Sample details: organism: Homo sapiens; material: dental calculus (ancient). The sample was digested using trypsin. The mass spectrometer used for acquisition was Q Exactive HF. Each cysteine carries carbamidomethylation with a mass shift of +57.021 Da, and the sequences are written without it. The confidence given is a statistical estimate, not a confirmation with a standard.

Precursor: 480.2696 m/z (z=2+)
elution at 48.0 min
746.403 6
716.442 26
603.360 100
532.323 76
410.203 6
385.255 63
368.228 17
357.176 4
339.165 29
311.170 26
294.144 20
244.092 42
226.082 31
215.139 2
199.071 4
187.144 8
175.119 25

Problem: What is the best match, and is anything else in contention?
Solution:
- ENIAFPLR	0.98

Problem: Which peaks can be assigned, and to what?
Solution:
m/z 175.119: y1
m/z 226.082: b2-H2O
m/z 244.092: b2
m/z 339.165: b3-H2O
m/z 357.176: b3
m/z 368.228: y3-NH3
m/z 385.255: y3
m/z 410.203: b4-H2O
m/z 532.323: y4
m/z 603.360: y5
m/z 716.442: y6